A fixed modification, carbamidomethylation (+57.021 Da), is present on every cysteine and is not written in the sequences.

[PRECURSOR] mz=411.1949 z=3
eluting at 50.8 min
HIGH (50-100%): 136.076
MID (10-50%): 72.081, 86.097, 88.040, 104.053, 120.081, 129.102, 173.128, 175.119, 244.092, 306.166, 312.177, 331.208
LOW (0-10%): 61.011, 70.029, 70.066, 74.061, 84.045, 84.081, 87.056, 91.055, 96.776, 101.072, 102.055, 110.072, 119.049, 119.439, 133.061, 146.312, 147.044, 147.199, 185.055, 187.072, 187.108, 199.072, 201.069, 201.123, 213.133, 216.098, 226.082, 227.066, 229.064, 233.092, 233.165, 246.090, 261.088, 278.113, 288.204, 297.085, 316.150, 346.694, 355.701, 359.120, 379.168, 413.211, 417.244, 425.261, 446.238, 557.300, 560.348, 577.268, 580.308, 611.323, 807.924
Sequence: YNEDVGELHR
How sure: 0.99
PTMs: none; Formula: C52H78N16O19; Theoretical neutral mass: 1230.5629 Da; Source protein: Tellurite methyltransferase (tehB, P25397); Order not fixed by the main ion series: Y1-N2, G6-E7
What each peak is:
immonium V	72.081
immonium E-H2O	84.045
immonium L/I	86.097
immonium N	87.056
immonium D	88.040
immonium E	102.055
immonium H	110.072
immonium Y	136.076
y1	175.119
int. GE	187.072
y3++	213.133
int. NE-CO	216.098
int. NE-H2O	226.082
int. NE	244.092
b2-NH3	261.088
b2	278.113
y5++	306.166
y2	312.177
y6-H2O++	346.694
y6++	355.701
int. NED	359.120
y7++	413.211
y3	425.261
y5	611.323

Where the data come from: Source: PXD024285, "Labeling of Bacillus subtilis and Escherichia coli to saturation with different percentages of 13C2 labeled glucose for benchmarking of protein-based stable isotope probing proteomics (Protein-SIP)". Species listed for the study: Escherichia coli and Bacillus subtilis subsp. subtilis 6051-HGW. Experimental condition: strain: K12; material: cells; medium: M9 minimal medium with glucose; treatment: glucose-2-13C labeling; dose: 0% 13C2 glucose (natural abundance). The proteins had been digested by trypsin. Note that the data were acquired on Q Exactive Plus with HCD fragmentation.